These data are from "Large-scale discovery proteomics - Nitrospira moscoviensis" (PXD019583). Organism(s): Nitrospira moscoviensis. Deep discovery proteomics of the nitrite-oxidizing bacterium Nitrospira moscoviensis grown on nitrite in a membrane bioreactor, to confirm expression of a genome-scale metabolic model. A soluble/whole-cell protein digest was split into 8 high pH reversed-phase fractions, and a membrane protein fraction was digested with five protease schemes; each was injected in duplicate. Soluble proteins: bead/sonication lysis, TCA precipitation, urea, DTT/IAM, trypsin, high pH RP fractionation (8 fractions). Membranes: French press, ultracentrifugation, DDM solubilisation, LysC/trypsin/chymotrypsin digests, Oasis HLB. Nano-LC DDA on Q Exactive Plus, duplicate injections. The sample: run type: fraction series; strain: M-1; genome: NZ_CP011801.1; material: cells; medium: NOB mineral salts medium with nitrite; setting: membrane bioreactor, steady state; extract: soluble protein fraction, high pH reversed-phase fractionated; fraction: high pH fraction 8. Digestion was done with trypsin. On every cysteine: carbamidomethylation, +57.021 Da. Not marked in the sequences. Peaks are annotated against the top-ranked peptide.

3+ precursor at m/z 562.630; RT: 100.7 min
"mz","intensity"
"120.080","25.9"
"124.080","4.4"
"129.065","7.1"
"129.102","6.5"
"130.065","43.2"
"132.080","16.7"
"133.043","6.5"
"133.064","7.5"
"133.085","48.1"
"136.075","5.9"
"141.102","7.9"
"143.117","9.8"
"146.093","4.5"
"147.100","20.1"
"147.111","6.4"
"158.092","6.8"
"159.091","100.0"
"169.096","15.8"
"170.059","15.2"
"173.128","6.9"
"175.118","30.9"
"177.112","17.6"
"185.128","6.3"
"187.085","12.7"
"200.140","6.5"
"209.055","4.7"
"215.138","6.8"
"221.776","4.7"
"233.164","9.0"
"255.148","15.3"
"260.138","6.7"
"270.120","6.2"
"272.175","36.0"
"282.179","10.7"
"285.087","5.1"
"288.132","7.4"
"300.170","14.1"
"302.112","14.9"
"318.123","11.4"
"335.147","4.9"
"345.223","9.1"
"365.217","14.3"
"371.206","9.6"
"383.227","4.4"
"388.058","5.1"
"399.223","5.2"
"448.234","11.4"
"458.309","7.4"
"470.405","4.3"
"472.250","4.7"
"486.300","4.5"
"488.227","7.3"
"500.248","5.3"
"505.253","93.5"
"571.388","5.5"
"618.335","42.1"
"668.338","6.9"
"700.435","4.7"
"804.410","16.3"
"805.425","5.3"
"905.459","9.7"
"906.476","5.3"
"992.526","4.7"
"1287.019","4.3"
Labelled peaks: y1 (175.118), y2 (335.147), y3 (448.234), y4 (505.253), y5 (618.335), y6 (804.410), y7 (905.459), b2 (300.170), b3 (371.206), b4 (500.248), b6 (668.338), y1-NH3 (158.092), y2-NH3 (318.123), y4-NH3 (488.227), a2 (272.175), a4 (472.250), PA-CO internal (141.102), PA internal (169.096), IA internal (185.128), LT internal (215.138), TW-CO internal (260.138), TW-H2O internal (270.120), PAL internal (282.179), TW internal (288.132), PALT internal (383.227), imm C(cam) (133.043), imm W (159.091)
Candidates:
1) WIAEPALTWIGLCR, probability 99%
Mods: only the fixed ones
Calculated mass: 1684.8759 Da
Matched intensity: 55%
Backbone bonds with an ion: 11 of 13
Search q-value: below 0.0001
Neutral mass: 1684.868 Da